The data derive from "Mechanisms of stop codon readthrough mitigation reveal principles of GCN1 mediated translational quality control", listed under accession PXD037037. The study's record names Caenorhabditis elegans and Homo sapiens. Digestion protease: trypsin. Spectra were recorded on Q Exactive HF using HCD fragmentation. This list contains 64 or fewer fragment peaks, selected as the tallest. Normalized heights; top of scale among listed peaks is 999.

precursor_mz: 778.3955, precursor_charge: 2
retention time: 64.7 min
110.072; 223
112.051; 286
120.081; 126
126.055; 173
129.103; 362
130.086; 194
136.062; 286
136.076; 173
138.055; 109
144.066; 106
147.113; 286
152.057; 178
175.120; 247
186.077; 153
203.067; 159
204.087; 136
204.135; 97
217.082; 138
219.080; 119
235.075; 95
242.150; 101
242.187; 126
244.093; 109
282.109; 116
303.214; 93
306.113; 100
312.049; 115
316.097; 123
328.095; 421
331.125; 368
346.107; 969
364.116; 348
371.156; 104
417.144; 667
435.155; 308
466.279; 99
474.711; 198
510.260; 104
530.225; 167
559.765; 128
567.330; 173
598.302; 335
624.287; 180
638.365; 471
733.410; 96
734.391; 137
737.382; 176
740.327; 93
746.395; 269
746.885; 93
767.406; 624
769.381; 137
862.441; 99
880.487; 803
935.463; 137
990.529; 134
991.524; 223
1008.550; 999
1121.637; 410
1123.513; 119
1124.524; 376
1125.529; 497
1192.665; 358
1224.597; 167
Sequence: ESM[+15.9949]ALQLEATYRK (very high, 99%)
Modified residues: oxidation on M3 | Theoretical neutral mass: 1554.7712 Da | Precursor error: +3.4 ppm | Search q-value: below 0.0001 | Source protein: ATP synthase F(0) complex subunit B2, mitochondrial (asb-2, Q19126) | Location: 226-238 | Stretches of unproven order: E1-S2
Peak labels: 129.103 [y1-H2O] | 130.086 [y1-NH3] | 136.076 [Imm-Y] | 147.113 [y1] | 217.082 [b2] | 219.080 [int. M[+15.9949]A] | 235.075 [int. SM[+15.9949]] | 242.150 [int. LQ] | 303.214 [y2] | 306.113 [int. SM[+15.9949]A] | 346.107 [b3-H2O] | 364.116 [b3] | 371.156 [b4-CH4SO] | 417.144 [b4-H2O] | 435.155 [b4] | 466.279 [y3] | 530.225 [b5-H2O] | 567.330 [y4] | 638.365 [y5] | 746.395 [precursor-CH4SO²⁺] | 767.406 [y6] | 769.381 [precursor-H2O²⁺] | 880.487 [y7] | 990.529 [y8-H2O] | 991.524 [y8-NH3] | 1008.550 [y8] | 1121.637 [y9] | 1192.665 [y10]